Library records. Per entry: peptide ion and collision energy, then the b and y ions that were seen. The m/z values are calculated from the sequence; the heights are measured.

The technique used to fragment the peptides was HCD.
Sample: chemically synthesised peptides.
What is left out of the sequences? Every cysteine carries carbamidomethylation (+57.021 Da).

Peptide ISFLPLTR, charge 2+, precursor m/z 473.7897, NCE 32
175.119; 6 = y1
201.123; 13 = b2
243.655; 10 = y4^2
276.167; 2 = y2
300.197; 1 = y5^2
348.192; 8 = b3
389.251; 2 = y3
486.303; 100 = y4
599.388; 24 = y5
746.456; 57 = y6
833.488; 65 = y7

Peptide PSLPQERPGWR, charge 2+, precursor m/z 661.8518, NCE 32
175.119; 100 = y1
185.092; 81 = b2
298.176; 28 = b3
336.190; 18 = y5^2
513.267; 71 = y8^2
515.273; 93 = y4
523.287; 11 = b5
569.809; 48 = y9^2
613.325; 47 = y10^2
652.330; 79 = b6
671.374; 38 = y5
808.431; 31 = b7
1025.528; 37 = y8
1148.585; 39 = b10

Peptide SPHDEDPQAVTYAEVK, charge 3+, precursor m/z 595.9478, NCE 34
147.113; 15 = y1
185.092; 4 = b2
246.181; 42 = y2
322.151; 8 = b3
341.127; 11 = b6^2
375.224; 10 = y3
389.654; 27 = b7^2
437.178; 4 = b4
446.261; 35 = y4
453.683; 31 = b8^2
489.202; 14 = b9^2
566.221; 11 = b5
609.324; 36 = y5
681.247; 100 = b6
710.372; 97 = y6
778.300; 8 = b7
809.440; 38 = y7
880.477; 44 = y8
906.359; 20 = b8
977.396; 24 = b9

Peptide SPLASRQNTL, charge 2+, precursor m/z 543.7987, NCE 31
132.102; 3 = y1
185.092; 36 = b2
233.150; 8 = y2
298.176; 21 = b3
347.193; 1 = y3
369.213; 9 = b4
370.706; 2 = b7^2
395.214; 1 = y7^2
427.728; 6 = b8^2
451.756; 1 = y8^2
456.245; 2 = b5
475.251; 1 = y4
478.251; 6 = b9^2
500.283; 24 = y9^2
612.346; 4 = b6
631.352; 7 = y5
718.384; 51 = y6
740.405; 4 = b7
789.421; 100 = y7
854.448; 11 = b8
902.505; 65 = y8
955.496; 3 = b9
999.558; 3 = y9

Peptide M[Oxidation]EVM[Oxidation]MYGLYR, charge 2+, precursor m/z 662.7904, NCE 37
175.119; 61 = y1
277.085; 49 = b2
338.182; 15 = y2
376.154; 47 = b3
451.266; 9 = y3
508.288; 71 = y4
523.189; 9 = b4
671.351; 76 = y5
802.392; 100 = y6
949.427; 23 = y7
1048.495; 12 = y8

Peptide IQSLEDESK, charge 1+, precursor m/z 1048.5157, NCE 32
147.113; 1 = y1
234.145; 12 = y2
242.150; 24 = b2
329.182; 20 = b3
363.187; 23 = y3
442.266; 7 = b4
478.214; 73 = y4
571.309; 10 = b5
607.257; 52 = y5
686.336; 28 = b6
720.341; 32 = y6
807.373; 100 = y7
815.378; 27 = b7
902.410; 14 = b8
935.432; 13 = y8

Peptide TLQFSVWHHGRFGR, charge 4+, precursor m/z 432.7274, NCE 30
175.119; 11 = y1
215.139; 14 = b2
289.488; 3 = y7^3
296.669; 6 = y5^2
343.198; 1 = b3
351.514; 10 = y8^3
365.199; 33 = y6^2
379.209; 4 = y3
384.537; 7 = y9^3
413.548; 10 = y10^3
433.728; 55 = y7^2
462.571; 10 = y11^3
490.266; 1 = b4
499.590; 100 = b12^3
500.256; 16 = b8^2
526.768; 97 = y8^2
576.302; 32 = y9^2
577.298; 7 = b5
592.331; 5 = y5
619.818; 90 = y10^2
693.352; 28 = y11^2
729.390; 2 = y6
748.881; 4 = b12^2
757.382; 2 = y12^2

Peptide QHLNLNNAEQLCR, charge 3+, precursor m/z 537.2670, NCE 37
175.119; 34 = y1
224.620; 1 = y3^2
266.125; 16 = b2
303.672; 2 = b5^2
335.150; 39 = y2
360.693; 4 = b6^2
379.209; 18 = b3
417.714; 6 = b7^2
448.234; 60 = y3
453.233; 2 = b8^2
493.252; 28 = b4
559.275; 27 = y9^2
576.292; 93 = y4
606.336; 20 = b5
705.335; 100 = y5
718.341; 3 = b12^2
720.379; 14 = b6
741.368; 2 = y12^2
776.372; 27 = y6
834.422; 7 = b7
890.415; 16 = y7
905.459; 3 = b8
1004.458; 1 = y8

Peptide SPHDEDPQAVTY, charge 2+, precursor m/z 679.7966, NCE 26
182.081; 17 = y1
185.092; 1 = b2
283.129; 95 = y2
322.151; 2 = b3
382.197; 5 = y3
389.654; 1 = b7^2
437.178; 2 = b4
453.234; 2 = y4
453.683; 40 = b8^2
489.202; 100 = b9^2
538.736; 18 = b10^2
566.221; 2 = b5
589.260; 26 = b11^2
678.346; 2 = y6
681.247; 16 = b6
778.300; 1 = b7
906.359; 12 = b8
977.396; 37 = b9
1076.464; 43 = b10
1177.512; 2 = b11